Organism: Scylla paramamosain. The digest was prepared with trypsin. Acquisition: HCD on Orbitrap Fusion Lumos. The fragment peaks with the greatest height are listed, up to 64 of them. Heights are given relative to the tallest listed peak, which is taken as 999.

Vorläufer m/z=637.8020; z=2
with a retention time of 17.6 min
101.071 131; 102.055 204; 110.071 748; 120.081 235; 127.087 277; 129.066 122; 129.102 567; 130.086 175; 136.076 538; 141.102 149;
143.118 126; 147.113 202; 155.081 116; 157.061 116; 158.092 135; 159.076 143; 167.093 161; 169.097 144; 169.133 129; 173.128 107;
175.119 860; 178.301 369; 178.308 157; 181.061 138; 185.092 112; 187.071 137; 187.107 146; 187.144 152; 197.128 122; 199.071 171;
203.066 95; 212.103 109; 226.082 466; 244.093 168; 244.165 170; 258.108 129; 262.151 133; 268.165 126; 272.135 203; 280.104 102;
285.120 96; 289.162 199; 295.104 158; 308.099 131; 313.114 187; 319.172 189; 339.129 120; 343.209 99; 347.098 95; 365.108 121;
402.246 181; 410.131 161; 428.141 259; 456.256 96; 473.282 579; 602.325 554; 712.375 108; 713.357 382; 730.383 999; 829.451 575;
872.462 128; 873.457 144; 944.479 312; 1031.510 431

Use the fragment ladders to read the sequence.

For precursor m/z 637.8020 and charge 2+: neutral mass 1273.589 Da.

y ions in order from the C-terminus, measured from water plus a proton (19.018):
y1 175.119: +156.101 = R
y2 289.162: +114.043 = N
y3 402.246: +113.084 = L/I
y4 473.282: +71.036 = A
y5 602.325: +129.043 = E
y6 730.383: +128.058 = Q
y7 829.451: +99.068 = V
y8 944.479: +115.028 = D
y9 1031.510: +87.031 = S
Between the last y ion and the whole peptide (MH+): 243.09 = a gap that fits D + Q, or E + N, or G + W (order open)

Reading, N- to C-terminus: (243.09 Da)SDVQEALNR (unresolved stretches are given as masses). Each L may be isoleucine.

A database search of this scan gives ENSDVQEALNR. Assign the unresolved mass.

243.09: EN, 243.086 by calculation
Whole peptide: calculated 1273.590 Da, measured 1273.589.

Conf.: very high
Ions assigned:
* 101.071 = immonium Q
* 102.055 = a1
* 158.092 = y1-NH3
* 175.119 = y1
* 203.066 = internal SD
* 226.082 = b2-H2O
* 244.093 = b2
* 258.108 = internal QE
* 272.135 = y2-NH3
* 289.162 = y2
* 313.114 = b3-H2O
* 402.246 = y3
* 428.141 = b4-H2O
* 456.256 = y4-NH3
* 473.282 = y4
* 602.325 = y5
* 712.375 = y6-H2O
* 713.357 = y6-NH3
* 730.383 = y6
* 829.451 = y7
* 944.479 = y8
* 1031.510 = y9